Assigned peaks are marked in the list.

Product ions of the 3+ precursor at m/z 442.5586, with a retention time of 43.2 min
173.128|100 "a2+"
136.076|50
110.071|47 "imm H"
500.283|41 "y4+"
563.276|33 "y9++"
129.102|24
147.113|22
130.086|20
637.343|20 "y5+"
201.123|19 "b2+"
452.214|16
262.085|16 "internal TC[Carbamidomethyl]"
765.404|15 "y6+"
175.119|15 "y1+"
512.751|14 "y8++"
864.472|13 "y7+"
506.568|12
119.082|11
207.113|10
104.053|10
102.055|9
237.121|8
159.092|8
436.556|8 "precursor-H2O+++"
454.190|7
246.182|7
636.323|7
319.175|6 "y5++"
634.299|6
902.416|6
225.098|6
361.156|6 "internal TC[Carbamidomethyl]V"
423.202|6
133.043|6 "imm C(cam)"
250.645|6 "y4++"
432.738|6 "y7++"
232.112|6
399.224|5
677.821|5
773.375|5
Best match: SLTC[Carbamidomethyl]VQHPLDR 0.99
PTMs: carbamidomethylation on C4
Formula: C55H92N18O18S
Precursor error: -1.4 ppm
Explained intensity: 58%
Residues the ladder does not order: S1-L2, P8-D10

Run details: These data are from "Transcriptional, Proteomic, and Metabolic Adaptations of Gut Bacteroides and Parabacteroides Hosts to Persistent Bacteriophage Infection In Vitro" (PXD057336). Proteolysis: trypsin. Fragment spectra were generated by HCD and measured on Orbitrap Exploris 480.